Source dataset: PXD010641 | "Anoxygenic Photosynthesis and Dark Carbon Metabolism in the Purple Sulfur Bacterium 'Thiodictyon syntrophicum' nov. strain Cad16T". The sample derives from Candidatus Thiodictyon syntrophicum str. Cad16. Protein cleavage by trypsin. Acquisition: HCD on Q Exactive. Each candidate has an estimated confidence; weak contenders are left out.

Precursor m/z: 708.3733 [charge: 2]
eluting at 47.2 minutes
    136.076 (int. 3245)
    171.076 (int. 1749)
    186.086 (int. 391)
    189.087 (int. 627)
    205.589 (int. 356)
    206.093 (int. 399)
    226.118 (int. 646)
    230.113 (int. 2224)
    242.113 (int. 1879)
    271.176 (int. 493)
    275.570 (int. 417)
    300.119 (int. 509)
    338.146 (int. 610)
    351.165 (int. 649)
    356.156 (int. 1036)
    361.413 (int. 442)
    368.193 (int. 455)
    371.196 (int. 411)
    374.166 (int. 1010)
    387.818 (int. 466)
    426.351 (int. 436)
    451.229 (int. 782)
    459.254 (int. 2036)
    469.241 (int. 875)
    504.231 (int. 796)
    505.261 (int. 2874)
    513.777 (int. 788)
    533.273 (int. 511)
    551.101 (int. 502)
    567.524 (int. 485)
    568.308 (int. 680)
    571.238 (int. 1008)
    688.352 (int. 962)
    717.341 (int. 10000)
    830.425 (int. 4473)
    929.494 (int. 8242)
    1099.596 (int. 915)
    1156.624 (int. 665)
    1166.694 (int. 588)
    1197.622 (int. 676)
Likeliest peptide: TSAGGIVIPDSAAEK [99%]
Modified residues: none
Elemental formula: C60H102N16O23
Precursor error: +1.2 ppm
Intensity explained: 70%
Bond coverage: 8 of 14
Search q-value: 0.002
Protein match: Co-chaperonin GroES (groES, A0A2K8U4N1)
Location: 20-34
Measured neutral mass: 1414.732 Da
Fragment matches:
  171.076 b2-H2O
  186.086 int(AGG)
  189.087 b2
  230.113 int(SAA)
  242.113 b3-H2O
  300.119 int(PDS)
  356.156 b5-H2O
  374.166 b5
  469.241 b6-H2O
  505.261 y5
  568.308 b7-H2O
  571.238 int(PDSAAE)
  717.341 y7
  830.425 y8
  929.494 y9
  1099.596 y11
  1156.624 y12